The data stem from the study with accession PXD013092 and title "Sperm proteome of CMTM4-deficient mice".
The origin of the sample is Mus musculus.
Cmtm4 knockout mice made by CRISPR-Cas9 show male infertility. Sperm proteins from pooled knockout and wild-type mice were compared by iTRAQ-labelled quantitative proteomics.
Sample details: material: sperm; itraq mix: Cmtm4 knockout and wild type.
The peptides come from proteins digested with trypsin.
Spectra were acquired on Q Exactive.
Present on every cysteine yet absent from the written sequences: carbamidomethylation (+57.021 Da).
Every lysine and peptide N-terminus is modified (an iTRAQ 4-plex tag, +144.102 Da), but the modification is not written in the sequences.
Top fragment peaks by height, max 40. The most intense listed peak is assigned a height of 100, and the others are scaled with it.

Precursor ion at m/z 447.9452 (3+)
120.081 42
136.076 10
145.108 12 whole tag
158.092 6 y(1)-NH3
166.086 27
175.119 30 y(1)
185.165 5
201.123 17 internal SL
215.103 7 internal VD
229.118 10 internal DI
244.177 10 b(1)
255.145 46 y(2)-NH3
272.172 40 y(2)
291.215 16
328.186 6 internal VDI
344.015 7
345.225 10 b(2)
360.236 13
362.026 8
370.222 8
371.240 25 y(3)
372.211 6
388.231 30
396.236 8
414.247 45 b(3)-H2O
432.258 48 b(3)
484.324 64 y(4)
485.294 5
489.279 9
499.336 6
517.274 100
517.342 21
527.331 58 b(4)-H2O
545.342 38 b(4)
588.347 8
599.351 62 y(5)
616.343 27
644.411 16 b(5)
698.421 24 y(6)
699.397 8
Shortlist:
* VTSLVVDIVPR [99%]
Modified residues: only the fixed ones
Monoisotopic mass: 1340.8149 Da
Mass error: -0.9 ppm
Matched intensity: 61%
Bond coverage: 10 of 10
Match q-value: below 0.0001
Protein match: Acylamino-acid-releasing enzyme (Apeh, Q8R146)
Residues: 340-350
Species: Mus musculus
Observed mass: 1340.814 Da
Order not fixed by the main ion series: none